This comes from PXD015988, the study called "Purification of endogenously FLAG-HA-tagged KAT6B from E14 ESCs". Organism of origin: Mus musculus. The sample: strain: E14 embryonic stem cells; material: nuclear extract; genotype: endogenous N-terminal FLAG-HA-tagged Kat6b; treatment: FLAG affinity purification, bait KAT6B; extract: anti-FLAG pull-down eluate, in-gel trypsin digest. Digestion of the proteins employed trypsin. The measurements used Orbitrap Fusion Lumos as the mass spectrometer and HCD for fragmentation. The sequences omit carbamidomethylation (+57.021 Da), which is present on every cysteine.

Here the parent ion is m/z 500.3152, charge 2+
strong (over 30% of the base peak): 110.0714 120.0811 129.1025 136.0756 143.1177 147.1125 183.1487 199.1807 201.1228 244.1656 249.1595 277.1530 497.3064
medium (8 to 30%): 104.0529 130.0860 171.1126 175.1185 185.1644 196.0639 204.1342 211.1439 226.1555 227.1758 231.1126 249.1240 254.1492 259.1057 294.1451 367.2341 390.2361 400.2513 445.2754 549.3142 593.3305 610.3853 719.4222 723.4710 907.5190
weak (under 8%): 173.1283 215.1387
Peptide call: LYIIPGVPK, probability 99%
PTMs: none | Elemental formula: C50H82N10O11 | Calculated mass: 998.6165 Da | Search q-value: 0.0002 | Source protein: m7GpppN-mRNA hydrolase (Dcp2, Q9CYC6) | Protein positions: 174-182 | Taxon: Mus musculus | Measured neutral mass: 998.616 Da | Order taken from the database: L1-Y2, G6-V7
Assignments: 129.1025: y1-H2O, 130.0860: y1-NH3, 136.0756: immonium Y, 147.1125: y1, 183.1487: int. IP-CO, 199.1807: int. II-CO, 211.1439: int. IP, 226.1555: y2-H2O, 227.1758: int. II, 244.1656: y2, 249.1595: y5++, 254.1492: int. PGV, 277.1530: b2, 367.2341: int. IPGV, 390.2361: b3, 400.2513: y4, 497.3064: y5, 610.3853: y6, 723.4710: y7